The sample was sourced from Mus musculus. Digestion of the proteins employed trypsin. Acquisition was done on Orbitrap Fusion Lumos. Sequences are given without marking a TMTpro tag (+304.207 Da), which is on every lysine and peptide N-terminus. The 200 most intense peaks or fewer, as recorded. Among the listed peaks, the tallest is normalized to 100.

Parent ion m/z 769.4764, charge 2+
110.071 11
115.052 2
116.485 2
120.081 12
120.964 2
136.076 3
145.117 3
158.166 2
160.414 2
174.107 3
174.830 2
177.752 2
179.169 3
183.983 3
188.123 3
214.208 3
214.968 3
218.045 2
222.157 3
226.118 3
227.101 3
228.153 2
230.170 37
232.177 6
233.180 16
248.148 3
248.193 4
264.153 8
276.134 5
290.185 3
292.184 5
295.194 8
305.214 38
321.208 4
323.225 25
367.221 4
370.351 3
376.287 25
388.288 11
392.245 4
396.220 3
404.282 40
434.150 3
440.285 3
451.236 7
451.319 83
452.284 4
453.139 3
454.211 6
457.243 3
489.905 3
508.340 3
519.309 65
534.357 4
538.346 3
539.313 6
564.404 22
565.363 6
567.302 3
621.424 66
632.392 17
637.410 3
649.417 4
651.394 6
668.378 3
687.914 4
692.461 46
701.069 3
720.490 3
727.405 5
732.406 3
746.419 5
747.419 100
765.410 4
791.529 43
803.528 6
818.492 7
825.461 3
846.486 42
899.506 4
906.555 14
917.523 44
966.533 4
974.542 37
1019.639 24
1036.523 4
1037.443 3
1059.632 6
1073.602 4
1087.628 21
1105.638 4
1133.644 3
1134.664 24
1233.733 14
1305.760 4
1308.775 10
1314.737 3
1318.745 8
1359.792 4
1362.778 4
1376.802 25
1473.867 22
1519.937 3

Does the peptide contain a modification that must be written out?
No modification to report.

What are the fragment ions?
451.319 (y1 +K) | 564.404 (y2 +L) | 621.424 (y3 +G) | 692.461 (y4 +A) | 791.529 (y5 +V) | 906.555 (y6 +D) | 1019.639 (y7 +L) | 1134.664 (y8 +D) | 404.282 (b1 +V) | 519.309 (b2 +D) | 632.392 (b3 +L) | 747.419 (b4 +D) | 846.486 (b5 +V) | 917.523 (b6 +A) | 974.542 (b7 +G) | 1087.628 (b8 +L) | 899.506 (b6-H2O) | 376.287 (a1) | 818.492 (a5) | 1059.632 (a8) | 305.214 (intact tag)

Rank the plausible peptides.
- VDLDVAGLK (confidence 99%)

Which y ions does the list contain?
y1, y2, y3, y4, y5, y6, y7 and y8.